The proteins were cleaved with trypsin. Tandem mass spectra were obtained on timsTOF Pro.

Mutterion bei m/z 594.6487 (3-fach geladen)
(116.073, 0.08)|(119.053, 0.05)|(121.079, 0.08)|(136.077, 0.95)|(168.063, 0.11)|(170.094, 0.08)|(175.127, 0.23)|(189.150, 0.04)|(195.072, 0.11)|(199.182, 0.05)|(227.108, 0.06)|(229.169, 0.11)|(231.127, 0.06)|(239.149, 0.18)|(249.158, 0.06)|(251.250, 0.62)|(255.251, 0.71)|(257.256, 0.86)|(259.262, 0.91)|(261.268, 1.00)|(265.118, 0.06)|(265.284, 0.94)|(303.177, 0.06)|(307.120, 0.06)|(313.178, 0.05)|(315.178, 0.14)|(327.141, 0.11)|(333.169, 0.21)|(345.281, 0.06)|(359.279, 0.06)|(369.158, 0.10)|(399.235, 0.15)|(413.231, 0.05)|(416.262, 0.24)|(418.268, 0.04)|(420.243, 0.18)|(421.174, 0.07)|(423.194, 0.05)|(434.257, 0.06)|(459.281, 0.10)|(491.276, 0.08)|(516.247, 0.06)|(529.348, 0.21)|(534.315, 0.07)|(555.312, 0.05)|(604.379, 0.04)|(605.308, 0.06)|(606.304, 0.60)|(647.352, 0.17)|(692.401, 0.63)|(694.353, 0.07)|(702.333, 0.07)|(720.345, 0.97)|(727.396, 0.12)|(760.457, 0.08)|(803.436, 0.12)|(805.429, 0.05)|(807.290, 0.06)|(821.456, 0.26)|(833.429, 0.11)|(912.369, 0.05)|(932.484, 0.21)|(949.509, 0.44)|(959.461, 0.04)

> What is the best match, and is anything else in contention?
(tmtpro)-DADNIQEYLLQR, very high

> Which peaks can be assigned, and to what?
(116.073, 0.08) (none)|(119.053, 0.05) (none)|(121.079, 0.08) (none)|(136.077, 0.95) (Y immonium)|(168.063, 0.11) (none)|(170.094, 0.08) (none)|(175.127, 0.23) (none)|(189.150, 0.04) (none)|(195.072, 0.11) (none)|(199.182, 0.05) (none)|(227.108, 0.06) (none)|(229.169, 0.11) (none)|(231.127, 0.06) (none)|(239.149, 0.18) (none)|(249.158, 0.06) (none)|(251.250, 0.62) (none)|(255.251, 0.71) (none)|(257.256, 0.86) (none)|(259.262, 0.91) (none)|(261.268, 1.00) (none)|(265.118, 0.06) (none)|(265.284, 0.94) (none)|(303.177, 0.06) (y2)|(307.120, 0.06) (none)|(313.178, 0.05) (none)|(315.178, 0.14) (none)|(327.141, 0.11) (none)|(333.169, 0.21) (none)|(345.281, 0.06) (none)|(359.279, 0.06) (none)|(369.158, 0.10) (none)|(399.235, 0.15) (y3-17)|(413.231, 0.05) (none)|(416.262, 0.24) (y3)|(418.268, 0.04) (none)|(420.243, 0.18) (b1)|(421.174, 0.07) (internal QEY)|(423.194, 0.05) (none)|(434.257, 0.06) (none)|(459.281, 0.10) (none)|(491.276, 0.08) (b2)|(516.247, 0.06) (none)|(529.348, 0.21) (y4)|(534.315, 0.07) (none)|(555.312, 0.05) (none)|(604.379, 0.04) (none)|(605.308, 0.06) (none)|(606.304, 0.60) (b3)|(647.352, 0.17) (none)|(692.401, 0.63) (y5)|(694.353, 0.07) (none)|(702.333, 0.07) (b4-18)|(720.345, 0.97) (b4)|(727.396, 0.12) (none)|(760.457, 0.08) (none)|(803.436, 0.12) (y6-18)|(805.429, 0.05) (none)|(807.290, 0.06) (none)|(821.456, 0.26) (y6)|(833.429, 0.11) (b5)|(912.369, 0.05) (none)|(932.484, 0.21) (y7-17)|(949.509, 0.44) (y7)|(959.461, 0.04) (none)

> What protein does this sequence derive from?
Aminopeptidase (Npepps, A0A8C2LKI6), residues 902 to 913.